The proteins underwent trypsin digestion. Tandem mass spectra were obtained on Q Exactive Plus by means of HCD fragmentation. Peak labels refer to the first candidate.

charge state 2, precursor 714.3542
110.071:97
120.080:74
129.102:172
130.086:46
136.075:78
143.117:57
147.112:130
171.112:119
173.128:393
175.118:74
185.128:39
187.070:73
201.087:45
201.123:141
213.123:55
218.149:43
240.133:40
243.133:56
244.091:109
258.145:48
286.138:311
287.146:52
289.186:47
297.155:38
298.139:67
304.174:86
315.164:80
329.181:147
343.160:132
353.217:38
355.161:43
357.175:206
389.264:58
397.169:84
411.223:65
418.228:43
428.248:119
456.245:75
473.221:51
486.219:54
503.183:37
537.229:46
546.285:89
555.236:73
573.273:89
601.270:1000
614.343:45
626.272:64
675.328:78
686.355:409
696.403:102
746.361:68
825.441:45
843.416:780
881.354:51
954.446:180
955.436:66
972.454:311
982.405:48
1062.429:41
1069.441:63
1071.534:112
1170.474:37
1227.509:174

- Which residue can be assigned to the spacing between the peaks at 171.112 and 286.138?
  The gap amounts to 115.026; the matching residue is aspartate (D) at residue mass 115.027.

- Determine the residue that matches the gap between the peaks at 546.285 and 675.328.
  A gap of 129.043 fits glutamate (E), residue mass 129.043.

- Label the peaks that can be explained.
  129.102	y1-H2O
130.086	y1-NH3
143.117	a2
147.112	y1
171.112	b2
201.123	y2-NH3
218.149	y2
244.091	GDA internal
258.145	a3
286.138	b3
289.186	y3
298.139	EPA internal
329.181	a4
343.160	GDAV internal
355.161	PAEG internal
357.175	b4
418.228	y4
428.248	a5
456.245	b5
546.285	y6
555.236	PAEGAE internal
675.328	y7
746.361	y8
843.416	y9
954.446	y10-H2O
955.436	y10-NH3
972.454	y10
1071.534	y11

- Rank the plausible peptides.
  1. LGDAVEPAEGAEAAK	high, 99%

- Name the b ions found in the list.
  b2, b3, b4 and b5.

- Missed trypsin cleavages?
  Missed sites: 0.

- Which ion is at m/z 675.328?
  m/z 675.328 corresponds to y7, i.e. the last 7 residues (EGAEAAK), charge 1+.